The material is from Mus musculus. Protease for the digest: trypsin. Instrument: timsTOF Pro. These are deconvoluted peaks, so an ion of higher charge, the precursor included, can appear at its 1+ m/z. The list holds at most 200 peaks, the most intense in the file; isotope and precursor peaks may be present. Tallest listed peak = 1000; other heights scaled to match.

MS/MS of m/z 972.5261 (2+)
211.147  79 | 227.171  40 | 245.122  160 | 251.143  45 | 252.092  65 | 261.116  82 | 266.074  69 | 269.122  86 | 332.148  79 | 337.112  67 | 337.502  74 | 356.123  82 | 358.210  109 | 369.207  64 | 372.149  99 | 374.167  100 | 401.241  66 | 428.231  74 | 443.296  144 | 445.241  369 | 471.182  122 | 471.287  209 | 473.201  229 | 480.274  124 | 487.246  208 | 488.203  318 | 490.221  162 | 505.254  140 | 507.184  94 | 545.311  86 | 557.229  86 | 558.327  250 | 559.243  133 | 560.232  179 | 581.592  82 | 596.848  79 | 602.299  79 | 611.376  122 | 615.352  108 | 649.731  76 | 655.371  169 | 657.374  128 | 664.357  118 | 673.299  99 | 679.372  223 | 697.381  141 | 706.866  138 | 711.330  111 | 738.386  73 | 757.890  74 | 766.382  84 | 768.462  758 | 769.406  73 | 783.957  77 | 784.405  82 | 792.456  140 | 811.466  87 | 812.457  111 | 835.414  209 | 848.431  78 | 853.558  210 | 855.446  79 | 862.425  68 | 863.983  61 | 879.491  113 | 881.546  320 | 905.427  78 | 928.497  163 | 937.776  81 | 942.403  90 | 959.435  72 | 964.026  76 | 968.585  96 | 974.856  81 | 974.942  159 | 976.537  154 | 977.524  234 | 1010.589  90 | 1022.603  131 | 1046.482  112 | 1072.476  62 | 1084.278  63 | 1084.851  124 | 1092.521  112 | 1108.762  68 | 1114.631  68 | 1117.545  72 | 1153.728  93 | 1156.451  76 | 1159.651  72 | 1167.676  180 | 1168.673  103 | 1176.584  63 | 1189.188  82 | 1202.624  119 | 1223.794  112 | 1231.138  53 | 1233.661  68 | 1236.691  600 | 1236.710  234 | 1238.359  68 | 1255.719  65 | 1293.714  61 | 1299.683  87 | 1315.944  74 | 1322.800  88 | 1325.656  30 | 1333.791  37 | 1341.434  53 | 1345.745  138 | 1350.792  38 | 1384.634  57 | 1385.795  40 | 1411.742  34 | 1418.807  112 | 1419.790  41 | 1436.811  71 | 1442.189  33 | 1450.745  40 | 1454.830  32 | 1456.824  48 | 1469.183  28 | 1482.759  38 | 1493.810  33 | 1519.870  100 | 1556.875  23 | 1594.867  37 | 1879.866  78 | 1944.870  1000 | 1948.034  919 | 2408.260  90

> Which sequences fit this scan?
IPFISPLLSAQSISTGNQA - 99%

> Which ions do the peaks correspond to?
y5 (490.221), y9 (905.427), y12 (1176.584), b2 (211.147), b3 (358.210), b4 (471.287), b5 (558.327), b6 (655.371), b7 (768.462), b8 (881.546), b9 (968.585), b11 (1167.676), b14 (1454.830), y4-NH3 (372.149), y5-NH3 (473.201), y6-H2O (559.243), y6-NH3 (560.232), y10-NH3 (959.435), y11-NH3 (1046.482), b12-H2O (1236.691), b14-H2O (1436.811), b16-H2O (1594.867), internal SAQS (374.167), internal PFIS (445.241), b11 isotope (1168.673)